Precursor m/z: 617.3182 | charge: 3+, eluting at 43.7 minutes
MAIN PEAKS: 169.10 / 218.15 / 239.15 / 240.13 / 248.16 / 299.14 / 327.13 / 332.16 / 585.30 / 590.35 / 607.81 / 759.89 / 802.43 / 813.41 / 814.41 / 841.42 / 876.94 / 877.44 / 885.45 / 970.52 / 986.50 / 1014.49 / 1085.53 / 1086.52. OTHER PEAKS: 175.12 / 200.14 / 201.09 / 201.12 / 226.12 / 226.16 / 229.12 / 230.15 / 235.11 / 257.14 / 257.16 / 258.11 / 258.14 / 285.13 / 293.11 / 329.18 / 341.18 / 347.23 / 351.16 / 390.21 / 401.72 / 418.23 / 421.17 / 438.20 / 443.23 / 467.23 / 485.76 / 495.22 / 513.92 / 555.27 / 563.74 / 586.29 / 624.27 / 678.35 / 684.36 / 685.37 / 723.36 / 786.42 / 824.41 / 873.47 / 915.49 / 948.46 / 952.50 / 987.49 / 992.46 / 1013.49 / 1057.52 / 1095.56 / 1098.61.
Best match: PAYYEQKPAPDKDVTK 0.99
PTMs: none
Calculated mass: 1848.9258 Da
Precursor mass error: +3.8 ppm
Matched intensity: 39%
Bonds covered: 12 of 15
Protein: Lipopolysaccharide export system protein LptH (lptH, Q9HVV7)
Species: Pseudomonas aeruginosa
Neutral mass: 1848.933 Da
Matched peaks: 970.52 y9, 169.10 b2, 802.43 y7, 332.16 b3, 877.44 y15++ isotope, 590.35 y5, 841.42 y14++, 248.16 y2, 759.89 y13++, 876.94 y15++, 555.27 int. PDKDV, 347.23 y3, 467.23 a4, 624.27 b5, 873.47 y8, 421.17 int. YEQ, 495.22 b4, 678.35 y12++, 485.76 y9++, 341.18 int. PDK, 952.50 y9-H2O, 1098.61 y10, 401.72 y7++, 230.15 y2-H2O

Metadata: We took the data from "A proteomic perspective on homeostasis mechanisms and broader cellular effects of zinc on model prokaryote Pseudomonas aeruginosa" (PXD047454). This one is from Pseudomonas aeruginosa PAO1. Conditions of this sample: material: cells; medium: M9 minimal medium; time: 16 h (mid-log phase). Digestion was done with trypsin. The mass spectrometer was Q Exactive.